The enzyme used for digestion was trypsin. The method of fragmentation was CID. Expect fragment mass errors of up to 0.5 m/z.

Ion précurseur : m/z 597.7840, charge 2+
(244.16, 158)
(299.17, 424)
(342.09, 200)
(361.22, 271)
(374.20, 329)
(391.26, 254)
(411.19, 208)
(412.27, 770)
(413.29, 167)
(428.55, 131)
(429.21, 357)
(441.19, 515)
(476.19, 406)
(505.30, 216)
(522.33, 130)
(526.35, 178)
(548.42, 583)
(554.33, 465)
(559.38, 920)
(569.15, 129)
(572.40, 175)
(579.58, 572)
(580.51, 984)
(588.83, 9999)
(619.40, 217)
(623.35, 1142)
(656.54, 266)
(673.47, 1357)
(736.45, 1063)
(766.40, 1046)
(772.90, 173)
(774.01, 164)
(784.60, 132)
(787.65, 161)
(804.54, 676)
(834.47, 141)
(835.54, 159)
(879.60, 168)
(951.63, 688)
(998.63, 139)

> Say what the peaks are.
{"588.83": "p-H2O++", "673.47": "y5+", "766.40": "b6-NH3+", "559.38": "y4+", "412.27": "y3+", "951.63": "y7+", "804.54": "y6+", "299.17": "y2+", "374.20": "b3-NH3+", "656.54": "y5-NH3+", "391.26": "b3+", "619.40": "b5-NH3+", "505.30": "b4-NH3+", "413.29": "y3+ isotope", "522.33": "b4+"}

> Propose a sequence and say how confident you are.
QDFMNFLNR(+10)
Match confidence: 0.99

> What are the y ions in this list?
y2, y3, y4, y5, y6 and y7.